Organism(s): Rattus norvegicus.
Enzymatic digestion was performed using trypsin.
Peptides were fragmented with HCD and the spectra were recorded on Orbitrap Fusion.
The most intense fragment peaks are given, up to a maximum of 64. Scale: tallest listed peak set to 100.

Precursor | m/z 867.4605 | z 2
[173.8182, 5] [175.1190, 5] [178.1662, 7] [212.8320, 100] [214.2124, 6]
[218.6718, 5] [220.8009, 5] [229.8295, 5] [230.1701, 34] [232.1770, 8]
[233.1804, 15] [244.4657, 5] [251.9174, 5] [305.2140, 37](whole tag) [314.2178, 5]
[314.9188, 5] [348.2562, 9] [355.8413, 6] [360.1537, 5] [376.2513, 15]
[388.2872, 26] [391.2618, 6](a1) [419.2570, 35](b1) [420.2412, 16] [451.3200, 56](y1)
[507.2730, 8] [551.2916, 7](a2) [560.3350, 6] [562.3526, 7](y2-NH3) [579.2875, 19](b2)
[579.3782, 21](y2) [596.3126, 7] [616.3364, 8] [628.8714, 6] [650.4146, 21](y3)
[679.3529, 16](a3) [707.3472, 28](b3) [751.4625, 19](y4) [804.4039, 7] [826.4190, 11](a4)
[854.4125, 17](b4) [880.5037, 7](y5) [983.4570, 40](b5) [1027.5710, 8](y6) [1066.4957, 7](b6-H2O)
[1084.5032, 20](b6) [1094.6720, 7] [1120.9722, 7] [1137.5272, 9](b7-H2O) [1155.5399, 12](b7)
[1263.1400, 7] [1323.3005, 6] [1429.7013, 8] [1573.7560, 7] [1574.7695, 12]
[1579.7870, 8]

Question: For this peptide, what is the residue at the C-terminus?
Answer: Lysine, written K.

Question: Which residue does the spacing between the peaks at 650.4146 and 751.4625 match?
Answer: Observed difference: 101.0479. Matching residue: threonine (T). Residue mass: 101.0477.

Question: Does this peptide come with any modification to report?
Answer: Yes. Reportable: a TMTpro tag on the N-terminus, carbamidomethylation on C2 and a TMTpro tag on K9.

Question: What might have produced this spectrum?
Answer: [+304.2071]-NC[+57.0215]QFETAQK[+304.2071] - secure, 99%